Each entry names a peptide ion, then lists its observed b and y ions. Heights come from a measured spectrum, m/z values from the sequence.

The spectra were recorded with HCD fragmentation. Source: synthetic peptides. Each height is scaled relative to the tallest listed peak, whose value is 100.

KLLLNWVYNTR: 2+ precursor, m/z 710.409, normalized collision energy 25
175.12 12 y1+
242.19 28 b2+
276.17 10 y2+
355.27 38 b3+
390.21 18 y3+
419.71 1 y6++
468.35 46 b4+
476.74 2 y7++
533.28 3 y8++
553.27 56 y4+
582.40 11 b5+
589.82 4 y9++
623.35 4 b10++
646.36 13 y10++
652.34 60 y5+
768.48 16 b6+
838.42 67 y6+
867.55 16 b7+
952.46 100 y7+
1030.61 4 b8+
1065.55 64 y8+
1144.65 5 b9+
1178.63 81 y9+
1245.70 2 b10+
1291.72 36 y10+

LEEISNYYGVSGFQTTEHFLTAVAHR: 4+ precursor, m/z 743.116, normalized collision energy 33
175.12 22 y1+
243.13 49 b2+
312.18 7 y2+
372.18 32 b3+
383.21 19 y3+
482.28 9 y4+
526.29 9 y9++
553.32 15 y5+
601.30 7 y16+++
641.34 12 y11++
654.37 25 y6+
686.34 13 b6+
691.86 23 y12++
755.89 21 y13++
767.45 17 y7+
849.40 30 b7+
857.94 56 y15++
901.45 100 y16++
914.52 21 y8+
950.99 17 y17++
979.50 80 y18++
1051.58 17 y9+
1061.03 19 y19++
1180.62 8 y10+
1281.67 11 y11+
1382.72 9 y12+

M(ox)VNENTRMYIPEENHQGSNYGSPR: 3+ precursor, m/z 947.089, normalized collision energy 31
175.12 10 y1+
247.11 7 b2+
272.17 11 y2+
416.23 14 y4+
431.20 10 b7++
496.72 8 b8++
551.75 24 y10++
578.25 7 b9++
608.78 16 y11++
673.30 5 y12++
693.33 8 y6+
780.36 17 y7+
786.35 64 y14++
837.38 100 y8+
861.39 6 b7+
937.91 17 b15++
965.44 73 y9+
992.43 9 b8+
1001.94 10 b16++
1102.50 21 y10+
1155.49 18 b9+
1175.54 5 y20++
1216.55 9 y11+
1241.03 6 b21++
1268.58 40 b10+
1297.08 19 y22++
1345.59 5 y12+
1346.61 7 y23++
1474.63 7 y13+
1494.67 5 b12+
1571.68 27 y14+
1737.76 10 b14+

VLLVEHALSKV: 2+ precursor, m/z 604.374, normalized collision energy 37
118.09 7 y1+
213.16 100 b2+
246.18 14 y2+
326.24 23 b3+
327.70 6 y6++
333.21 13 y3+
441.76 6 y8++
446.30 7 y4+
498.30 4 y9++
517.33 14 y5+
654.39 20 y6+
691.41 7 b6+
762.45 9 b7+
783.44 23 y7+
882.50 25 y8+
995.59 26 y9+
1108.67 6 y10+

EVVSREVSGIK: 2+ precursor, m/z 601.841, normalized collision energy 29
147.11 74 y1+
229.12 24 b2+
260.20 12 y2+
317.22 15 y3+
404.25 16 y4+
487.79 20 y9++
503.32 9 y5+
537.32 23 y10++
571.32 7 b5+
700.36 12 b6+
799.43 22 b7+
875.49 23 y8+
886.46 15 b8+
943.48 99 b9+
974.56 41 y9+
1056.57 100 b10+